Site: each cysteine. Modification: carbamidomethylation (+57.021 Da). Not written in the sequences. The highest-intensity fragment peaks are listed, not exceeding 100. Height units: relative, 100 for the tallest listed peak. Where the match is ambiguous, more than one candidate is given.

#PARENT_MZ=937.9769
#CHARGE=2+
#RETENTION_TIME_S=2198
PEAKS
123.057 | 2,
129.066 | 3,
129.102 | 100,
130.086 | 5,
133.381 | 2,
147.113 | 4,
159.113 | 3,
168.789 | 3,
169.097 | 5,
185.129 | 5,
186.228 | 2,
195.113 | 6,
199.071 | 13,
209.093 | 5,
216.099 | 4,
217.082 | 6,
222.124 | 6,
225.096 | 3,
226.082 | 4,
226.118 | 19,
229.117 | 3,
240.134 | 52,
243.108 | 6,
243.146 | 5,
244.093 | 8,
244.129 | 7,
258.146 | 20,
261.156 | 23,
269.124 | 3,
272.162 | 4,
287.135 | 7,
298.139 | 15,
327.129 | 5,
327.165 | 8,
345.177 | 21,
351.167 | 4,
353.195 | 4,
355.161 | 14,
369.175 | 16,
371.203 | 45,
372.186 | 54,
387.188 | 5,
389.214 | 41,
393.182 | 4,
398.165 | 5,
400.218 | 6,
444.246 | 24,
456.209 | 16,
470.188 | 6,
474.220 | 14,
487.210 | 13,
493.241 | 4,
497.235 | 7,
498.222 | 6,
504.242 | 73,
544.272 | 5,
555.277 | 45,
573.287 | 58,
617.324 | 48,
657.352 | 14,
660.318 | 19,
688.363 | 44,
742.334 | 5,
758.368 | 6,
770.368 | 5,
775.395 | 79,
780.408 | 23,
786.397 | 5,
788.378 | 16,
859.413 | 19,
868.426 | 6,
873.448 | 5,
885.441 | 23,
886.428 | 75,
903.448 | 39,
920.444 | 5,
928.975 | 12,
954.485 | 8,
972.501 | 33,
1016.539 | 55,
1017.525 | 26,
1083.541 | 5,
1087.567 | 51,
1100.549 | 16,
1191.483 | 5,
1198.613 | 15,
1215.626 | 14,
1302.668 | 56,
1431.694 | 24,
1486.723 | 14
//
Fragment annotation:
| m/z | ion |
|---|---|
| 147.11 | y1 +K |
| 261.16 | y2 +N |
| 389.21 | y3 +Q |
| 504.24 | y4 +D |
| 617.32 | y5 +L |
| 688.36 | y6 +A |
| 775.40 | y7 +S |
| 903.45 | y8 +Q |
| 1016.54 | y9 +I |
| 1087.57 | y10 +A |
| 1215.63 | y11 +Q |
| 1302.67 | y12 +S |
| 1431.69 | y13 +E |
| 780.41 | y14^2+ +K |
| 444.25 | b4 |
| 573.29 | b5 +E |
| 660.32 | b6 +S |
| 788.38 | b7 +Q |
| 859.41 | b8 +A |
| 972.50 | b9 +I |
| 1100.55 | b10 +Q |
| 1486.72 | b14 |
| 129.10 | y1-H2O |
| 130.09 | y1-NH3 |
| 243.15 | y2-H2O |
| 244.13 | y2-NH3 |
| 371.20 | y3-H2O |
| 372.19 | y3-NH3 |
| 487.21 | y4-NH3 |
| 758.37 | y7-NH3 |
| 885.44 | y8-H2O |
| 886.43 | y8-NH3 |
| 1198.61 | y11-NH3 |
| 169.10 | b2-H2O |
| 298.14 | b3-H2O |
| 555.28 | b5-H2O |
| 770.37 | b7-H2O |
| 954.49 | b9-H2O |
| 1083.54 | b10-NH3 |
| 159.11 | a2 |
| 928.98 | prec-H2O^2+ |
| 185.13 | int(AI) |
| 199.07 | int(SE-H2O) |
| 216.10 | int(SQ) |
| 217.08 | int(SE) |
| 229.12 | int(LD) |
| 240.13 | int(EK-H2O) |
| 243.11 | int(QN) |
| 244.09 | int(DQ) |
| 258.15 | int(EK) |
| 269.12 | int(SQA-H2O) |
| 272.16 | int(SAL) |
| 287.14 | int(SQA) |
| 327.17 | int(SEK-H2O) |
| 345.18 | int(SEK) |
| 369.18 | int(EKE-H2O) |
| 387.19 | int(EKE) |
| 400.22 | int(SQAI) |
| 474.22 | int(SEKE) |
Possible sequences: {"VSEKESQAIQSALDQNK": 0.99}
Modifications: none; Theoretical neutral mass: 1873.9381 Da; Matched intensity: 87%; Protein match: Mast cell carboxypeptidase A (CPA3, P15088); Protein positions: 70-86; Precursor neutral mass: 1873.939 Da

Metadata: Organism: Homo sapiens. Cleavage enzyme: trypsin. The spectra were recorded with HCD fragmentation.